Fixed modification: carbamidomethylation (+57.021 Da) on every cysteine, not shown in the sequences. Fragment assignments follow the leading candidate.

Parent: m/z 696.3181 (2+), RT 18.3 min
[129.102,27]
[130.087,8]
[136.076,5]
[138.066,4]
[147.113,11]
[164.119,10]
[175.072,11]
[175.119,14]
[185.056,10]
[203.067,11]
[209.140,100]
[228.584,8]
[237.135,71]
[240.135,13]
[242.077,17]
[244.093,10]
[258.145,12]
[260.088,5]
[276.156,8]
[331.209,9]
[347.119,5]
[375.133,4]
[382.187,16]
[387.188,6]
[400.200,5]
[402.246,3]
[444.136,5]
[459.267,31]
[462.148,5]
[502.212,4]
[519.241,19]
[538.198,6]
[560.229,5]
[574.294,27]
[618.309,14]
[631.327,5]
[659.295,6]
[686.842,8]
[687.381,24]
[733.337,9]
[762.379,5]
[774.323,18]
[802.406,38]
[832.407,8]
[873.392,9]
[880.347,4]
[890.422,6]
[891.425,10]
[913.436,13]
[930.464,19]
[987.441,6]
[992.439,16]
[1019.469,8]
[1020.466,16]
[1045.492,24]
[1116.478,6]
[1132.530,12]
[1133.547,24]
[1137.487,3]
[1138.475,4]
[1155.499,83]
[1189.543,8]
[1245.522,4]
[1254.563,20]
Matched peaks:
y1 +K	147.113
y2 +E	276.156
y4 +NE	519.241
y5 +V	618.309
y6 +D	733.337
y7 +V	832.407
y8 +C	992.439
y9 +Y	1155.499
y10 +V	1254.563
b2 +HV	237.135
b3 +Y	400.200
b4 +C	560.229
b5 +V	659.295
b6 +D	774.323
b7 +V	873.392
b8 +N	987.441
b9 +E	1116.478
b10 +E	1245.522
y1-H2O	129.102
y1-NH3	130.087
y2-H2O	258.145
y3-H2O	387.188
y4-NH3	502.212
y9-H2O	1137.487
y9-NH3	1138.475
b3-H2O	382.187
a2	209.140
internal NE	244.093
internal CVD	375.133
internal YCVD	538.198
imm Y	136.076
Putative peptide: HVYCVDVNEEK
Estimated confidence: 99%
PTMs: only the fixed ones; Molecular formula: C59H90N16O21S; Calculated mass: 1390.6187 Da; Bonds covered: 10 of 10; From protein: Centrosome-associated protein 350 (CEP350, Q5VT06); Observed mass: 1390.622 Da; Order taken from the database: none

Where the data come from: The sample material stems from Homo sapiens. Sample details: material: stress granule immunoprecipitate; genotype: FUS P525L; treatment: anti-GFP pull-down (GFP-G3BP1); stress: sodium arsenite 0.5 mM. Protein digestion was performed with trypsin. Mass spectrometer: Orbitrap Exploris 480. Fragmentation method: HCD.